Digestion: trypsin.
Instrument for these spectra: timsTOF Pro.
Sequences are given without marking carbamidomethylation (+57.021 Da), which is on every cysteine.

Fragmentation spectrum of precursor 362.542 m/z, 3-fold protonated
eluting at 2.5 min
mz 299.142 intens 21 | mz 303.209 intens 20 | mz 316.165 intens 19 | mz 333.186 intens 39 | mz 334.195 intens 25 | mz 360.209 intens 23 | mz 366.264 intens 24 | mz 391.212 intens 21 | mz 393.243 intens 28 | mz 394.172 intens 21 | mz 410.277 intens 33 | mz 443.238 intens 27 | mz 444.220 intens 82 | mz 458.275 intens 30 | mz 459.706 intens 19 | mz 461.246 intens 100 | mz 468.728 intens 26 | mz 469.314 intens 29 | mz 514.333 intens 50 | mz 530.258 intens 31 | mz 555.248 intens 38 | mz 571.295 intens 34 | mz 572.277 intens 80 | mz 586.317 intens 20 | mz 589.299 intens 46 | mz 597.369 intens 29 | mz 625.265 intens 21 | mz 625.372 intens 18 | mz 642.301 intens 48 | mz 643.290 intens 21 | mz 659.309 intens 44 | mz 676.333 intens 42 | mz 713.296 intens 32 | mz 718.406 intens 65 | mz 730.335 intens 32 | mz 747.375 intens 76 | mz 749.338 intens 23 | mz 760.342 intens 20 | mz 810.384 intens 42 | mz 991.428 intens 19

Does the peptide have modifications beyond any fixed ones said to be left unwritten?
None to report.

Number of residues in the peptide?
Peptide length = 10 residues.

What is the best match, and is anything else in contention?
* KLPASQQASR, probability 99%

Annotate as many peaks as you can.
- 316.165: y_3-NH3
- 333.186: y_3
- 393.243: b_4-NH3
- 410.277: b_4
- 443.238: y_4-H2O
- 444.220: y_4-NH3
- 461.246: y_4
- 571.295: y_5-H2O
- 572.277: y_5-NH3
- 589.299: y_5
- 597.369: a_6
- 625.372: b_6
- 659.309: y_6-NH3
- 676.333: y_6
- 730.335: y_7-NH3
- 747.375: y_7

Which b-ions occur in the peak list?
b4 and b6.

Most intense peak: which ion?
m/z: 461.246 | Ion: y_4 | Description: the last 4 residues (QASR), charge 1+

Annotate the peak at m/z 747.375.
m/z 747.375 corresponds to y_7, i.e. the last 7 residues (ASQQASR), charge 1+.

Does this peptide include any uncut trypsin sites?
Missed cleavage count: 1; located after K1.